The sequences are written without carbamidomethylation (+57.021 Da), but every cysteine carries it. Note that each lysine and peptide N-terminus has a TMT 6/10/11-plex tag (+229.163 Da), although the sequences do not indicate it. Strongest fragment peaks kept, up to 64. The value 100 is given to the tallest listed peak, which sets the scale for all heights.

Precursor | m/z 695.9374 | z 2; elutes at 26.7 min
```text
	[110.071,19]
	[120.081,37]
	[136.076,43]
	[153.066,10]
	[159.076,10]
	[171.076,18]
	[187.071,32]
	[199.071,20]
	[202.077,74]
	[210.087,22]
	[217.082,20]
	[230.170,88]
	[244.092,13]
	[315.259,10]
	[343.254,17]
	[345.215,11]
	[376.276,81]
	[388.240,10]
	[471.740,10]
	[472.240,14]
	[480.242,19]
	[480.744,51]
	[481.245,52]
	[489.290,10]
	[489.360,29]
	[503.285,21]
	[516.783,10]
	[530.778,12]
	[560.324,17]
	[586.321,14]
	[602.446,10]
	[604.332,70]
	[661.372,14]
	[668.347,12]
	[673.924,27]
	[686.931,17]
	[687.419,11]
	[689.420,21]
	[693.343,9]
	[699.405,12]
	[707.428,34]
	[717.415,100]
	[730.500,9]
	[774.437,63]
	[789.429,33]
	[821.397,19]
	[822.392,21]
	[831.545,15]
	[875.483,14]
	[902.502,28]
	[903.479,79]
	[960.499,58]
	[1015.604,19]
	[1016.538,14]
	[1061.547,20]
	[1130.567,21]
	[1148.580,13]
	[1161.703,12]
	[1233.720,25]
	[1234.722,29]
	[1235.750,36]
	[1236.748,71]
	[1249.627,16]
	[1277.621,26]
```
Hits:
1. GTTATQILK (confidence 0.99)
Modifications: only the fixed ones
Chemical formula: C56[13C]8H113N13[15N]2O18
Mass error: +0.4 ppm
Intensity explained: 22%
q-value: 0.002
Stretches of unproven order: G1-T2
Annotated peaks:
```text
	[110.071,19] ?
	[120.081,37] ?
	[136.076,43] ?
	[153.066,10] ?
	[159.076,10] ?
	[171.076,18] ?
	[187.071,32] ?
	[199.071,20] ?
	[202.077,74] ?
	[210.087,22] ?
	[217.082,20] ?
	[230.170,88] tag ion
	[244.092,13] ?
	[315.259,10] ?
	[343.254,17] ?
	[345.215,11] ?
	[376.276,81] y1
	[388.240,10] b2
	[471.740,10] ?
	[472.240,14] ?
	[480.242,19] ?
	[480.744,51] ?
	[481.245,52] ?
	[489.290,10] b3
	[489.360,29] y2
	[503.285,21] ?
	[516.783,10] ?
	[530.778,12] ?
	[560.324,17] b4
	[586.321,14] ?
	[602.446,10] y3
	[604.332,70] ?
	[661.372,14] b5
	[668.347,12] ?
	[673.924,27] ?
	[686.931,17] precursor-H2O^2
	[687.419,11] precursor-NH3^2
	[689.420,21] ?
	[693.343,9] ?
	[699.405,12] ?
	[707.428,34] ?
	[717.415,100] ?
	[730.500,9] y4
	[774.437,63] ?
	[789.429,33] b6
	[821.397,19] ?
	[822.392,21] ?
	[831.545,15] y5
	[875.483,14] ?
	[902.502,28] b7
	[903.479,79] ?
	[960.499,58] ?
	[1015.604,19] b8
	[1016.538,14] ?
	[1061.547,20] ?
	[1130.567,21] ?
	[1148.580,13] ?
	[1161.703,12] ?
	[1233.720,25] ?
	[1234.722,29] ?
	[1235.750,36] ?
	[1236.748,71] ?
	[1249.627,16] ?
	[1277.621,26] ?
```

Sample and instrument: The sample derives from Chryseobacterium sp. P567. Sample conditions: strain: WX1; material: cells; time: 24 h; medium: doxycycline degradation medium. Digestion of the proteins employed trypsin. MS2 spectra: HCD, acquired on Orbitrap Exploris 480.